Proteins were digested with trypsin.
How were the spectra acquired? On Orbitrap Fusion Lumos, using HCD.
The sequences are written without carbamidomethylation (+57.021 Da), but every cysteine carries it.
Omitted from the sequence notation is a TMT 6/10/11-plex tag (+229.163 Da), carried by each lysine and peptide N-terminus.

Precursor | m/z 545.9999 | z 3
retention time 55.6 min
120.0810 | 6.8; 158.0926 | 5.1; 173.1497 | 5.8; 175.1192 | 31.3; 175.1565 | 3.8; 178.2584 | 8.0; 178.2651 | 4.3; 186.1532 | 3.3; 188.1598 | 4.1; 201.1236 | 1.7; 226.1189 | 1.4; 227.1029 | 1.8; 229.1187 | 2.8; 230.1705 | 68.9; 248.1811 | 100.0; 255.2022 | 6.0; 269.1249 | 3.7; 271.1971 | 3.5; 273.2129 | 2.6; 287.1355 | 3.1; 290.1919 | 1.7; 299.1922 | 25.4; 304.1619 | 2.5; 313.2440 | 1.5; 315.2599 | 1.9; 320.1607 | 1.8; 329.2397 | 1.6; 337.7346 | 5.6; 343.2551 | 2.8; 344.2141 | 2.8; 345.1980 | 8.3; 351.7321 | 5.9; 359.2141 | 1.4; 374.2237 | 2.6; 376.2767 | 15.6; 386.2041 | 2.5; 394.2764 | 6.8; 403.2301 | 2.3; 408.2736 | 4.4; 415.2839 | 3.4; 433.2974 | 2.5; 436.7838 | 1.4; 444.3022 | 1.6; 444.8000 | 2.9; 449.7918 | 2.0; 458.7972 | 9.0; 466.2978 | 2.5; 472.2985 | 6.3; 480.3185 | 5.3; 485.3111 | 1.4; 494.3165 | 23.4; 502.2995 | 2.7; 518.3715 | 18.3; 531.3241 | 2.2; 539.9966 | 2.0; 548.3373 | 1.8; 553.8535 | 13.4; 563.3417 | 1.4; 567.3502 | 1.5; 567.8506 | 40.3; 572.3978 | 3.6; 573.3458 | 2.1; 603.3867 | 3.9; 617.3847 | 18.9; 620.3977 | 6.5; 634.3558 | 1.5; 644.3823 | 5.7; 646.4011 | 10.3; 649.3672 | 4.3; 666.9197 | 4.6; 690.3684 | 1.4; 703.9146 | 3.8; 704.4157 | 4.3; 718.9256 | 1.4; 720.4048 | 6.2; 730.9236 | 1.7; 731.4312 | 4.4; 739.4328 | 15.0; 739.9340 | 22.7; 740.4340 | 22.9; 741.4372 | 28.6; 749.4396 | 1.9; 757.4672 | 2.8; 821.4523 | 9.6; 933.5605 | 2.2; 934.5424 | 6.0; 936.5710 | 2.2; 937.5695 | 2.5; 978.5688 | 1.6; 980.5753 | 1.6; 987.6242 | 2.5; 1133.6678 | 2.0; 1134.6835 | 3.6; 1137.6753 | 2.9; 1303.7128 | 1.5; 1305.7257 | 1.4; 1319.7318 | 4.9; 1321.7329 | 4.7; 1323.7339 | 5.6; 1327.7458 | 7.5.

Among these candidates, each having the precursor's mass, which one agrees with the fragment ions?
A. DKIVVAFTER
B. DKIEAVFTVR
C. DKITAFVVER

Answer: C
The b and y ions that match come to 10 for A, 8 for B and 19 for C.

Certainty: confident, 99%
What each peak is: 120.0810 = immonium F; 158.0926 = y1-NH3; 175.1192 = y1; 230.1705 = intact tag; 287.1355 = y2-NH3; 304.1619 = y2; 320.1607 = int TAF; 345.1980 = b1; 351.7321 = b2(2+); 386.2041 = y3-NH3; 403.2301 = y3; 408.2736 = b3(2+); 449.7918 = b4-H2O(2+); 458.7972 = b4(2+); 485.3111 = b5-H2O(2+); 494.3165 = b5(2+); 502.2995 = y4; 539.9966 = parent-H2O(3+); 567.8506 = b6(2+); 572.3978 = int KIT; 617.3847 = b7(2+); 646.4011 = y9(2+); 649.3672 = y5; 666.9197 = b8(2+); 720.4048 = y6; 821.4523 = y7; 934.5424 = y8; 987.6242 = b5; 1134.6835 = b6